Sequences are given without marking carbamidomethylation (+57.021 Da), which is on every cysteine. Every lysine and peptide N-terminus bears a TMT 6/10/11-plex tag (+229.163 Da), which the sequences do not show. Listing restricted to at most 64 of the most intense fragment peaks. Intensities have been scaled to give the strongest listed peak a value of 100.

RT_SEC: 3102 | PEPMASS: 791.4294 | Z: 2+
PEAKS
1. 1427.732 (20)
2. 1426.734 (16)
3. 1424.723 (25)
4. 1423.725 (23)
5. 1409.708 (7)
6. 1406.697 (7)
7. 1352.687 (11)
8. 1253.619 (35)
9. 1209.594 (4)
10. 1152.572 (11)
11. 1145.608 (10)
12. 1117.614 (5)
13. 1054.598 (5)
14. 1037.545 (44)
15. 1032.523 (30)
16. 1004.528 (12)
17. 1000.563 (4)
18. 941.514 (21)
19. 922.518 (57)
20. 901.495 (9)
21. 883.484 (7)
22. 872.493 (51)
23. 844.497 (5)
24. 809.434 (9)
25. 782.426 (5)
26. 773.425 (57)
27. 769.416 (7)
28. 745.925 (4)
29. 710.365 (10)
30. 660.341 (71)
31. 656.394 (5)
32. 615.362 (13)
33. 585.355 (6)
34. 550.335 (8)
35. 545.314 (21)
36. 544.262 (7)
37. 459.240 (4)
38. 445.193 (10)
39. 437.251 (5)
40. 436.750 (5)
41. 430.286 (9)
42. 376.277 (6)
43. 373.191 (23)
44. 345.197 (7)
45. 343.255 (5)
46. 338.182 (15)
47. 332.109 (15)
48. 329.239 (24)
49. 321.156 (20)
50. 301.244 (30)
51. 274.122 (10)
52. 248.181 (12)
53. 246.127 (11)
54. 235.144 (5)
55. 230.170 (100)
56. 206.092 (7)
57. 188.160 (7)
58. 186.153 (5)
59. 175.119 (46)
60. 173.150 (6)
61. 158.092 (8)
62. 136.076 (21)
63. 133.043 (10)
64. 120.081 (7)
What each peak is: 175.119 y1, 338.182 y2, 437.251 y3, 550.335 y4, 710.365 y5, 809.434 y6, 922.518 y7, 1037.545 y8, 1152.572 y9, 1253.619 y10, 329.239 b1, 430.286 b2, 545.314 b3, 660.341 b4, 773.425 b5, 872.493 b6, 1032.523 b7, 1145.608 b8, 158.092 y1-17, 321.156 y2-17, 301.244 a1, 844.497 a6, 1004.528 a7, 1117.614 a8, 782.426 p-18(2+), 246.127 int CL-28, 274.122 int CL, 332.109 int TDD, 373.191 int LVC, 445.193 int TDDL, 133.043 imm C(cam), 136.076 imm Y, 230.170 tag ion
Best hit: VTDDLVCLVYR
ID confidence: secure, 99%
Not ruled out: -
Calculated mass: 1580.8435 Da
Intensity explained: 74%
Backbone bonds with an ion: 10 of 10
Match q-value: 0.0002
Species: Rattus norvegicus
Measured neutral mass: 1580.844 Da
Residues whose order the peaks leave open: none

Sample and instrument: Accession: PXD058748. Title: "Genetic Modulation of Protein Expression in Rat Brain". The sample was obtained from Rattus norvegicus. Conditions of this sample: material: whole brain. Peptides were generated by digestion with trypsin. Note that the data were acquired on Orbitrap Fusion with HCD fragmentation.